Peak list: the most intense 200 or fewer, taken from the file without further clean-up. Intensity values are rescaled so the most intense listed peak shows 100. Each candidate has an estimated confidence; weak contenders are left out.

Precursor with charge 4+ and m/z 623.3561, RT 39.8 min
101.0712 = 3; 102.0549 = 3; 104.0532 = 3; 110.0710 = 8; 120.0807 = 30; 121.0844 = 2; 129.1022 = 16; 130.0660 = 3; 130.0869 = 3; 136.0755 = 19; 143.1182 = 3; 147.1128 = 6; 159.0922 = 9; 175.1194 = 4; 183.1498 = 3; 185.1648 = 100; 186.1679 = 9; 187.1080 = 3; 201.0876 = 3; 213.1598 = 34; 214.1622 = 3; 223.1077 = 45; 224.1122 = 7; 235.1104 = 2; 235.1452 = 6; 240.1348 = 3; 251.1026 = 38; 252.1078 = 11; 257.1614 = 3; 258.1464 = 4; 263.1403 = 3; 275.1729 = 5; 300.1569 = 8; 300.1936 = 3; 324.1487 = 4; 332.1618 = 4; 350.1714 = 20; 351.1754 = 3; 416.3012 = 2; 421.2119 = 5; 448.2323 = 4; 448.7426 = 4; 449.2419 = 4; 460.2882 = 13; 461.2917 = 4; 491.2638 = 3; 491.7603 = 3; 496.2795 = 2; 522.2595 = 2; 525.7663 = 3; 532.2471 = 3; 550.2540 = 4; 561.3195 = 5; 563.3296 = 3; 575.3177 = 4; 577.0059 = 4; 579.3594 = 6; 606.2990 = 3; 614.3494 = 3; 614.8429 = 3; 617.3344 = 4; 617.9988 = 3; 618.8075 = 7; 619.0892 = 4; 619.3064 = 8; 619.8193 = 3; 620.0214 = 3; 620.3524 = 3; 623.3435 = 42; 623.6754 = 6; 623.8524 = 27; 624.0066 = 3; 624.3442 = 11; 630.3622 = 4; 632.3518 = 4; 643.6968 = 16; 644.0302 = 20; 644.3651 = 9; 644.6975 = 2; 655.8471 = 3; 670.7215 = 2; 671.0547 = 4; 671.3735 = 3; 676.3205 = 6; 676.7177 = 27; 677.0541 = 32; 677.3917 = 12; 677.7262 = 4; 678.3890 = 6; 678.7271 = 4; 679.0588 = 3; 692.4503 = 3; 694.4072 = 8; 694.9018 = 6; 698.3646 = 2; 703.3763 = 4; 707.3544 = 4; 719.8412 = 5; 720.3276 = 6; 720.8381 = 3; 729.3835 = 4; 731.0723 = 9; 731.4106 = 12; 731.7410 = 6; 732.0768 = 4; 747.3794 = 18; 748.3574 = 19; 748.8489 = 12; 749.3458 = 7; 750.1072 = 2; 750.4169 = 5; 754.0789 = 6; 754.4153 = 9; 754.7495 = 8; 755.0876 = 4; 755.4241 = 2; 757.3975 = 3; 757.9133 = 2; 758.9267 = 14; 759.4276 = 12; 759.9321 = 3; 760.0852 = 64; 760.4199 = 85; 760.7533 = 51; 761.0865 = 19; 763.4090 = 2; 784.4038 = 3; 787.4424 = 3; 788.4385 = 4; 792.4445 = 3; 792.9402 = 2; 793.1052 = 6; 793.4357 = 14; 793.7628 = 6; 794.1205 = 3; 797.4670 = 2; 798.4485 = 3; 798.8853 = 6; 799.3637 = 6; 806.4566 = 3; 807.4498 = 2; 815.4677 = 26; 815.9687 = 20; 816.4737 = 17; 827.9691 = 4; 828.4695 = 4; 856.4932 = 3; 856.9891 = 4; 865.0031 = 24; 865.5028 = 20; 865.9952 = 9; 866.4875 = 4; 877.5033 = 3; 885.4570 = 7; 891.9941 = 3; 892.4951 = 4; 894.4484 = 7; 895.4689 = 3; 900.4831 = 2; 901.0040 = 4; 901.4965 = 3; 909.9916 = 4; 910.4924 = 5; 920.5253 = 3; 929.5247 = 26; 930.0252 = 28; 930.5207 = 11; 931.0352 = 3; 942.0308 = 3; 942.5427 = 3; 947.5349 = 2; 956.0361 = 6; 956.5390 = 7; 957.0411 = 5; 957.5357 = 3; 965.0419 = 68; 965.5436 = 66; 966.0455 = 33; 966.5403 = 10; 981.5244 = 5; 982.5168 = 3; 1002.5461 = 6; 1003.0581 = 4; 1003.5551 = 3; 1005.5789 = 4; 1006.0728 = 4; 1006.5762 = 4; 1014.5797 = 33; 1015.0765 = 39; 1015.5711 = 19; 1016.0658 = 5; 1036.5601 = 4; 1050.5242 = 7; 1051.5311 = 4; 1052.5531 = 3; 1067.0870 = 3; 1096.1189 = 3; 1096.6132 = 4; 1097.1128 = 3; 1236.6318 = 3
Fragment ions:
mz,ion
147.11,y1
275.17,y2
460.29,y4
575.32,y5
703.38,y6
630.36,y11++
694.41,y12++
758.93,y13++
815.47,y14++
865.00,y15++
577.01,y15+++
620.02,y16+++
965.04,y17++
643.70,y17+++
1014.58,y18++
676.72,y18+++
1096.12,y19++
731.07,y19+++
760.09,y20+++
793.11,y21+++
213.16,b2
300.19,b3
129.10,y1-H2O
130.09,y1-NH3
257.16,y2-H2O
258.15,y2-NH3
798.45,y7-H2O
750.42,y13-NH3++
806.46,y14-H2O++
856.49,y15-NH3++
920.53,y16-H2O++
956.04,y17-H2O++
1005.58,y18-H2O++
185.16,a2
619.09,precursor-NH3++++
187.11,internal VS
201.09,internal AE
223.11,internal SY-CO
235.15,internal YV-CO
251.10,internal SY
263.14,internal YV
300.16,internal VAE
332.16,internal VSY-H2O
350.17,internal VSY
421.21,internal SYVA
449.24,internal VSYV
101.07,imm(Q)
102.05,imm(E)
136.08,imm(Y)
186.17,a2 13C
214.16,b2 13C
224.11,internal SY-CO 13C
252.11,internal SY 13C
351.18,internal VSY 13C
461.29,y4 13C
620.35,y16+++ 13C
644.03,y17+++ 13C
644.37,y17+++ 13C2
644.70,y17+++ 13C3
677.05,y18+++ 13C
677.39,y18+++ 13C2
677.73,y18+++ 13C3
731.41,y19+++ 13C
731.74,y19+++ 13C2
732.08,y19+++ 13C3
759.43,y13++ 13C
759.93,y13++ 13C2
760.42,y20+++ 13C
760.75,y20+++ 13C2
761.09,y20+++ 13C3
793.44,y21+++ 13C
793.76,y21+++ 13C2
815.97,y14++ 13C
816.47,y14++ 13C2
856.99,y15-NH3++ 13C
865.50,y15++ 13C
956.54,y17-H2O++ 13C
957.04,y17-H2O++ 13C2
957.54,y17-H2O++ 13C3
965.54,y17++ 13C
966.05,y17++ 13C2
966.54,y17++ 13C3
1006.07,y18-H2O++ 13C
1006.58,y18-H2O++ 13C2
1015.08,y18++ 13C
1015.57,y18++ 13C2
1016.07,y18++ 13C3
1096.61,y19++ 13C
1097.11,y19++ 13C2
Best hit: LVSYVAEVLEKSRSLLQDGKQK (very high)
Calculated monoisotopic mass: 2489.3853 Da | Error: +4.0 ppm | Share of listed intensity explained: 67% | Cleavages seen: 16 of 21

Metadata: Sample: Akkermansia muciniphila ATCC BAA-835. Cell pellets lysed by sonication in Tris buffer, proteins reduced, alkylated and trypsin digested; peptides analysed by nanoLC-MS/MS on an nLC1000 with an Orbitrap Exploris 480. Sample conditions: strain: MucT (ATCC BAA-835); material: cells; medium: basal medium; treatment: vehicle control; time: 21 h. Digestion: trypsin. The fragmentation method was HCD, and the measurements were made on Orbitrap Exploris 480.